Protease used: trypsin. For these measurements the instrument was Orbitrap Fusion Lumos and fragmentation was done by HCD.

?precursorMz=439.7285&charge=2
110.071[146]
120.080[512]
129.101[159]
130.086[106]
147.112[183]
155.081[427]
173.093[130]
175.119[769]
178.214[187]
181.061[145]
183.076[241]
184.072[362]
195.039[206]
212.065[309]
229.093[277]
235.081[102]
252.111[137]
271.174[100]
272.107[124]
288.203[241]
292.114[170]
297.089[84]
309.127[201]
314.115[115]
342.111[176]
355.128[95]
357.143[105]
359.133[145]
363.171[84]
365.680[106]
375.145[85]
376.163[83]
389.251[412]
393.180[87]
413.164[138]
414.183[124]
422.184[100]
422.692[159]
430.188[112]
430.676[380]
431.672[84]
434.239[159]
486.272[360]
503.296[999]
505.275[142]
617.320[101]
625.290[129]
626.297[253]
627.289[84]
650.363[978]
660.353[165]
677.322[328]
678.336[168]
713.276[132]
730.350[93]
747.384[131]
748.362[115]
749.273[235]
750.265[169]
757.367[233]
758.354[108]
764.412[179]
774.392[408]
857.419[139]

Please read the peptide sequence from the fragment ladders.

Since the precursor at m/z 439.7285 has charge 2+, its neutral mass is 877.442 Da.

Start at 19.018 (water plus a proton) and follow the y series from the C-terminus:
y1 175.119: +156.101 = R
y2 288.203: +113.084 = L/I
y3 389.251: +101.048 = T
y4 503.296: +114.045 = N
y5 650.363: +147.067 = F
y6 764.412: +114.049 = N
How far from the last y ion to MH+? 114.04 = N

Here is the b series, read from the N-terminus and starting from a proton (1.007):
b2 229.093: +228.086 = possibly M + P, or N + N (order not shown)
b3 376.163: +147.070 = F

Match = NNFNTIR, mass (calc.) = 877.441 Da. These steps cannot tell L from I.

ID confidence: confident, 99%
Peak labels: 120.080 = immonium F, 175.119 = y1, 212.065 = b2-NH3, 229.093 = b2, 271.174 = y2-NH3, 288.203 = y2, 359.133 = b3-NH3, 376.163 = b3, 389.251 = y3, 486.272 = y4-NH3, 503.296 = y4, 650.363 = y5, 747.384 = y6-NH3, 764.412 = y6